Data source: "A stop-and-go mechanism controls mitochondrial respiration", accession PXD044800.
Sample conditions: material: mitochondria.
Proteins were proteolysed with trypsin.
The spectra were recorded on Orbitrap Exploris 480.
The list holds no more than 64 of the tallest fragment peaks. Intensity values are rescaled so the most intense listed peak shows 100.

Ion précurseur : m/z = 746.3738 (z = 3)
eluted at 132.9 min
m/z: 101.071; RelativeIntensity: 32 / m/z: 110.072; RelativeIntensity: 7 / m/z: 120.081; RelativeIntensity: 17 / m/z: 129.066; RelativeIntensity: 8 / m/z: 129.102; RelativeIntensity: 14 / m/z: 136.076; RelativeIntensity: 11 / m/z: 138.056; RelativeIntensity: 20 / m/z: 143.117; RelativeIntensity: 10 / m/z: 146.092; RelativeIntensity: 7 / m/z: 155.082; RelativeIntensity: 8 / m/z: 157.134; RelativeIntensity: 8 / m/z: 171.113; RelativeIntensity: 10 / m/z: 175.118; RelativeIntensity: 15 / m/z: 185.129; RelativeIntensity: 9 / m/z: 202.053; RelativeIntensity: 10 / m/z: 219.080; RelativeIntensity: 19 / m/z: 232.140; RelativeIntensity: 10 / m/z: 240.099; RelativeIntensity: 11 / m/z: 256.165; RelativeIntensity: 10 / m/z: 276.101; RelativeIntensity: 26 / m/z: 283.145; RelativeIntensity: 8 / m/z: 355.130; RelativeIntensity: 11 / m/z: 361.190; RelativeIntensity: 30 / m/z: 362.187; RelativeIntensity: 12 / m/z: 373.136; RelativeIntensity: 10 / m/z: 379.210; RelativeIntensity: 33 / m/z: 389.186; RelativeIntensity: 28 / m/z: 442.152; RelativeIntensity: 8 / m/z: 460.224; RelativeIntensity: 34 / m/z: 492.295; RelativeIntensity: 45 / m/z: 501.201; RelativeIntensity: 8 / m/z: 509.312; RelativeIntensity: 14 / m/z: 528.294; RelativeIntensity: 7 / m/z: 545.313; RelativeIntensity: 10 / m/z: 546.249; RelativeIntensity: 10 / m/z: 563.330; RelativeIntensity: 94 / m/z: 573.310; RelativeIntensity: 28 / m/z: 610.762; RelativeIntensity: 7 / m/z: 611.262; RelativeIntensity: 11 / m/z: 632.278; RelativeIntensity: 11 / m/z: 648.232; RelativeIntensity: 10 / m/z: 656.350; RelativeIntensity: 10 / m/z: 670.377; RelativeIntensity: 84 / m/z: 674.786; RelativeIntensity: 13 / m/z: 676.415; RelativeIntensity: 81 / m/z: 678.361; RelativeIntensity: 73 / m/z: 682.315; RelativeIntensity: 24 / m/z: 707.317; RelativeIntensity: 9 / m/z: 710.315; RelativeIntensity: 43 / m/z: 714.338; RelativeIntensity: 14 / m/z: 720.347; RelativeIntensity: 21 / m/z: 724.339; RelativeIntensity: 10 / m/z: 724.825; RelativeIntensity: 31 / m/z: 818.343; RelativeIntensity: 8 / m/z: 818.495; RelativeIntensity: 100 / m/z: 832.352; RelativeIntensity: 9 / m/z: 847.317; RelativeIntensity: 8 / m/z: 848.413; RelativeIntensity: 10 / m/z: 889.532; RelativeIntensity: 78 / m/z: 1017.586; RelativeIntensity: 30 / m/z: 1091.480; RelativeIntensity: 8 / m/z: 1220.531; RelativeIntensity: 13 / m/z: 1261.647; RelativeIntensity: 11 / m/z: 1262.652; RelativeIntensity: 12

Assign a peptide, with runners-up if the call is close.
AM[Oxidation]GIALM[Oxidation]QQDEQAAALALFGR
Assignment confidence: 0.99

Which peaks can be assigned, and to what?
* 818.495 = y8
* 563.330 = y5
* 676.415 = y6
* 889.532 = y9
* 492.295 = y4
* 460.224 = b5
* 379.210 = y3
* 101.071 = immonium Q
* 1017.586 = y10
* 361.190 = a4
* 573.310 = b6
* 389.186 = b4
* 276.101 = b3
* 720.347 = b7
* 219.080 = b2
* 120.081 = immonium F
* 175.118 = y1
* 509.312 = b6-CH4SO
* 1220.531 = b11
* 362.187 = y3-NH3
* 1262.652 = y12 13C
* 1261.647 = y12
* 256.165 = internal AAL
* 171.113 = internal GI
* 373.136 = internal QDE
* 232.140 = y2
* 545.313 = a6
* 143.117 = internal GI-CO
* 848.413 = b8
* 656.350 = b7-CH4SO
* 185.129 = internal IA
* 1091.480 = b10
* 157.134 = internal IA-CO
* 155.082 = b2-CH4SO

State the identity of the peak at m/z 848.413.
mz=848.413; ion=b8; description=the first 8 residues (AMGIALMQ), charge 1+

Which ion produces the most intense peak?
Ion y8 is the peak at m/z 818.495: the last 8 residues (AALALFGR), charge 1+.

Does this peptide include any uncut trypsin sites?
None present.